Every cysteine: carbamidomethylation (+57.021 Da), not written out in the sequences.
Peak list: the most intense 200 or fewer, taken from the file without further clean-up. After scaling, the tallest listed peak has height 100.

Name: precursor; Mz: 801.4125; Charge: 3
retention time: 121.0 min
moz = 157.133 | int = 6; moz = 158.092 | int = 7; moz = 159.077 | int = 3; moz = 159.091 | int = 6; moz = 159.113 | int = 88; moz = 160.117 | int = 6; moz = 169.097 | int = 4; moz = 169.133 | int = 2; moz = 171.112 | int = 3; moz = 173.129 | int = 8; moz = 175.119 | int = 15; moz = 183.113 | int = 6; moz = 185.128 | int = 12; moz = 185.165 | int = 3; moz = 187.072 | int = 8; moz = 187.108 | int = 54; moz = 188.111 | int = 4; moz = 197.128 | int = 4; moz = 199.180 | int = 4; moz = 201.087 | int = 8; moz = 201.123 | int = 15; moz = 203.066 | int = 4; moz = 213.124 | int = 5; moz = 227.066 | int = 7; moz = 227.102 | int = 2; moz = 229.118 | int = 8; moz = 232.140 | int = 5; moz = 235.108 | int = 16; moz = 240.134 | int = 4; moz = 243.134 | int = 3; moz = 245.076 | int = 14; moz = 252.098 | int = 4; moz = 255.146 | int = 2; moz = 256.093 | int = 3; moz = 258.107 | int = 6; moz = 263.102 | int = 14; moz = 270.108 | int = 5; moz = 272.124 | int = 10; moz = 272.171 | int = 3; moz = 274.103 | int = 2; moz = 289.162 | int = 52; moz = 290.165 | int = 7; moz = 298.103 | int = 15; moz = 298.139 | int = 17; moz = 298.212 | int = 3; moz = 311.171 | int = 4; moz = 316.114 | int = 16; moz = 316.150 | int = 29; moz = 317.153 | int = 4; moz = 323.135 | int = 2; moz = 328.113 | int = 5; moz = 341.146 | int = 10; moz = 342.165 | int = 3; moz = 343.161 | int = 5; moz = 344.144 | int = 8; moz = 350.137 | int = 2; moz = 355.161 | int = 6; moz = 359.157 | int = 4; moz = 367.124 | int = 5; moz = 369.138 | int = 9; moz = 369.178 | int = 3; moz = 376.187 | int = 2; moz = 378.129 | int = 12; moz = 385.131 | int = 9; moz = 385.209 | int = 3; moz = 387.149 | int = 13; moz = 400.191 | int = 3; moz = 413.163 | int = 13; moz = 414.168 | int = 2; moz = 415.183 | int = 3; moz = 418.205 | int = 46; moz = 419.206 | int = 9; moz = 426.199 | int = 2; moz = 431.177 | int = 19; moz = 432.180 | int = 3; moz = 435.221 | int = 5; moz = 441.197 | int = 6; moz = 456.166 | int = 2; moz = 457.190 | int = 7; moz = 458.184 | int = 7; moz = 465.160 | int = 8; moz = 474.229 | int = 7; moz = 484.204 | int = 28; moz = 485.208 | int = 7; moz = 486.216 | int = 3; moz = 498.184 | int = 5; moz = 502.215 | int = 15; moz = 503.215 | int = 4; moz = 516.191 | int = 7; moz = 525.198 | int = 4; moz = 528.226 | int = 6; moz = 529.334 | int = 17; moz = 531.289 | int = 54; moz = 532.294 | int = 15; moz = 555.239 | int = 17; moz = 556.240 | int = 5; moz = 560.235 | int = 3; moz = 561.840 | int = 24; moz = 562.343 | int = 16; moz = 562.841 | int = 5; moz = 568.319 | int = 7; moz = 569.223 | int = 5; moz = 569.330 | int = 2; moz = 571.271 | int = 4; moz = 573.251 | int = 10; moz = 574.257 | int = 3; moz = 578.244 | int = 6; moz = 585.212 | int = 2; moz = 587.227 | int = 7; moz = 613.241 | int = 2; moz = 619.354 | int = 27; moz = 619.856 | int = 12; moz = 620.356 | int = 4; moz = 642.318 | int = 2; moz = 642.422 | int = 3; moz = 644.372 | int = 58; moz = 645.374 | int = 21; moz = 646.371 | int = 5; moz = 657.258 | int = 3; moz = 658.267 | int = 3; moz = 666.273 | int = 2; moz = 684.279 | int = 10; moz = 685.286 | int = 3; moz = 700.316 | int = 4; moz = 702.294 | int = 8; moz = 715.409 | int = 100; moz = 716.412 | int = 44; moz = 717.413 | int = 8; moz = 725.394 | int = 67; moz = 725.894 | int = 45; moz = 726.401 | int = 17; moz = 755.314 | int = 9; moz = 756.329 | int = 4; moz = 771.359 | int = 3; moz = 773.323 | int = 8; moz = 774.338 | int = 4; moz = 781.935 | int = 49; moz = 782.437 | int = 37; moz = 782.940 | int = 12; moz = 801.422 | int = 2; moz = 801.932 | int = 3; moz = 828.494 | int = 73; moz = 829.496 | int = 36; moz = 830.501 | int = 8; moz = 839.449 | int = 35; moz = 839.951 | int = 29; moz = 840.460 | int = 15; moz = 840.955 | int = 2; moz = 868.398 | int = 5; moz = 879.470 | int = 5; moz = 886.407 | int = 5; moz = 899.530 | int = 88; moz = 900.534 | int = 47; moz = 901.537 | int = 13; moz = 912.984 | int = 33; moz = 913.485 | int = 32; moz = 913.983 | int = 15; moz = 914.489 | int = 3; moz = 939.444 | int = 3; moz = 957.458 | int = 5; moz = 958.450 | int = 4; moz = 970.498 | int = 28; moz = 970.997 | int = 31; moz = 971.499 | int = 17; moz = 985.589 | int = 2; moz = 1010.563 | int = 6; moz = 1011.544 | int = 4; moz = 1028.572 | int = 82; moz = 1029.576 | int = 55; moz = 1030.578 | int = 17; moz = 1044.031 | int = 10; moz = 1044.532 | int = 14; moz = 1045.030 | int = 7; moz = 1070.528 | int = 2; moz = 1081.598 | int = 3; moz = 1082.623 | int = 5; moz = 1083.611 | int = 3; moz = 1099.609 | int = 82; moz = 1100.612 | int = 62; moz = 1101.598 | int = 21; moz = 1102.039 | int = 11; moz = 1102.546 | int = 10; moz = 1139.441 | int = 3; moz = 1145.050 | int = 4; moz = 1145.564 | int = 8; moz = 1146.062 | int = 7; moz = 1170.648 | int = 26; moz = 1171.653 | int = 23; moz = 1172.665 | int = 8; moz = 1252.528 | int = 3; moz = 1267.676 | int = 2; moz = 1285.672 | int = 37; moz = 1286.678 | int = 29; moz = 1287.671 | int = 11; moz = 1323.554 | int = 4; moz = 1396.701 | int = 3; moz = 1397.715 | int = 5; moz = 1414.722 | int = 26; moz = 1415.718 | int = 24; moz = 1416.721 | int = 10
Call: LSDFDFDLPDDLIATRPAQPR
Match confidence: 0.90
Alternative assignments: none in contention
Formula: C107H164N28O35 | Precursor error: +10.1 ppm | Share of listed intensity explained: 27% | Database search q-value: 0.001 | From protein: S-adenosylmethionine:tRNA ribosyltransferase-isomerase (queA, Q5LRA3) | Residues: 3-23 | Organism: Ruegeria pomeroyi | Residues the ladder does not order: P9-D10, L12-R16, P17-Q19
Peak annotations:
- 175.12: y1 +R
- 272.17: y2 +P
- 568.32: y5 +PAQ
- 561.84: y10^2+
- 619.35: y11^2+ +D
- 725.39: y13^2+ +PD
- 781.94: y14^2+ +L
- 839.45: y15^2+ +D
- 912.98: y16^2+ +F
- 970.50: y17^2+ +D
- 1044.03: y18^2+ +F
- 1145.05: y20^2+ +SD
- 201.12: b2 +LS
- 316.15: b3 +D
- 578.24: b5 +FD
- 158.09: y1-NH3
- 255.15: y2-NH3
- 183.11: b2-H2O
- 298.14: b3-H2O
- 560.24: b5-H2O
- 173.13: a2
- 298.21: LIA internal
- 328.11: PDD internal
- 344.14: DDL internal
- 350.14: SDF internal
- 376.19: FDL internal
- 378.13: DFD internal
- 441.20: DLPD internal
- 465.16: SDFD internal
- 525.20: DFDF internal
- 317.15: b3 M+1
- 562.34: y10^2+ M+1
- 562.84: y10^2+ M+2
- 619.86: y11^2+ M+1
- 620.36: y11^2+ M+2
- 725.89: y13^2+ M+1
- 726.40: y13^2+ M+2
- 782.44: y14^2+ M+1
- 782.94: y14^2+ M+2
- 839.95: y15^2+ M+1
- 840.46: y15^2+ M+2
- 840.96: y15^2+ M+3
- 913.49: y16^2+ M+1
- 913.98: y16^2+ M+2
- 914.49: y16^2+ M+3
- 971.00: y17^2+ M+1
- 971.50: y17^2+ M+2
- 1044.53: y18^2+ M+1
- 1045.03: y18^2+ M+2

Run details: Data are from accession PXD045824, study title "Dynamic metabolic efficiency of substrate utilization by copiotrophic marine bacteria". Organisms in this study: Alteromonas macleodii and Ruegeria pomeroyi DSS-3. Recorded for this sample: strain: DSS-3; material: cells; medium: acetate. The protease used was trypsin. Mass spectrometer: Orbitrap Fusion.